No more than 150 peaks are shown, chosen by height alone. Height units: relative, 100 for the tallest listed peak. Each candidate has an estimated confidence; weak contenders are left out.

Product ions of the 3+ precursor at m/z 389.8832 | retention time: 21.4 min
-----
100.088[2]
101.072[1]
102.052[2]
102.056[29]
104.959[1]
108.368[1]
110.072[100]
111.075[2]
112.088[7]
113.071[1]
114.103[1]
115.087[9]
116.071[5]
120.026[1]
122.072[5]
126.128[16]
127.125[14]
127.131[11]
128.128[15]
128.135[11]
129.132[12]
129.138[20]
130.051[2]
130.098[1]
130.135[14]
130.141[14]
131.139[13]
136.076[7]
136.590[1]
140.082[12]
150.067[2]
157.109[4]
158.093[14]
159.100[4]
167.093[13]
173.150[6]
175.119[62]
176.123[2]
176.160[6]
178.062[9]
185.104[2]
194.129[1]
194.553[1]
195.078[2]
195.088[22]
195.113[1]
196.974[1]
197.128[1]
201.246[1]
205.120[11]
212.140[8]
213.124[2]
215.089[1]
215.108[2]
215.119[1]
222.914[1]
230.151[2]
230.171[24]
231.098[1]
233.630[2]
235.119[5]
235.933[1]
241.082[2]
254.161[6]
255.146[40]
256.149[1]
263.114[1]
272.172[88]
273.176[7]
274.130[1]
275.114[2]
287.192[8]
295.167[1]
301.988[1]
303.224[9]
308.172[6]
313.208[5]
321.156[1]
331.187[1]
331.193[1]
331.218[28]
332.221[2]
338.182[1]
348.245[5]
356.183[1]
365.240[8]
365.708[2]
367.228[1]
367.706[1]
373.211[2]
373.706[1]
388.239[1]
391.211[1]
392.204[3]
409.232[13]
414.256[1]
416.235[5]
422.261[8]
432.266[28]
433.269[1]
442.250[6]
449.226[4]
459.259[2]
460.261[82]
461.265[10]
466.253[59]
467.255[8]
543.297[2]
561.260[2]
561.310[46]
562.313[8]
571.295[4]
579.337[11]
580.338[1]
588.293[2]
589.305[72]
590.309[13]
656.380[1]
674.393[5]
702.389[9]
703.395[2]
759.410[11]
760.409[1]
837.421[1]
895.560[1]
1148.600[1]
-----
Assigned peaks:
  175.119 y1 +R
  272.172 y2 +P
  136.590 y2^2
  409.232 y3 +H
  205.120 y3^2
  466.253 y4 +G
  233.630 y4^2
  579.337 y5 +L
  837.421 y7 +EE
  331.218 b1 +(+229.16)-T
  460.261 b2 +E
  589.305 b3 +E
  702.389 b4 +L
  759.410 b5 +G
  157.109 y1-H2O
  158.093 y1-NH3
  254.161 y2-H2O
  255.146 y2-NH3
  392.204 y3-NH3
  449.226 y4-NH3
  442.250 b2-H2O
  571.295 b3-H2O
  303.224 a1
  432.266 a2
  561.310 a3
  674.393 a4
  167.093 int. GH-CO
  195.088 int. GH
  235.119 int. HP
  308.172 int. LGH
  102.056 E immonium
  110.072 H immonium
  112.088 R-NH3 immonium
  230.171 whole tag
  126.128 reporter
  127.125 reporter
  127.131 reporter
  128.128 reporter
  128.135 reporter
  129.132 reporter
  129.138 reporter
  130.135 reporter
  130.141 reporter
  131.139 reporter
  111.075 H immonium iso1
  176.123 y1 iso1
  256.149 y2-NH3 iso1
  273.176 y2 iso1
  332.221 b1 iso1
  433.269 a2 iso1
  461.265 b2 iso1
  467.255 y4 iso1
  562.313 a3 iso1
  580.338 y5 iso1
  590.309 b3 iso1
  703.395 b4 iso1
  760.409 b5 iso1
Best match: (+229.16)-TEELGHPR, secure
Precursor mass error: +2.6 ppm; Share of listed intensity explained: 85%; Protein: Inorganic pyrophosphatase 2, mitochondrial (Ppa2, Q91VM9); Precursor neutral mass: 1166.628 Da; Residues whose order the peaks leave open: none

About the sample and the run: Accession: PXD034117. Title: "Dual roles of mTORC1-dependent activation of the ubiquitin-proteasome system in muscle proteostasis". In terms of species, the sample is from Mus musculus. Sample details: material: skeletal muscle. Protease: trypsin. Instrument for these spectra: Q Exactive HF.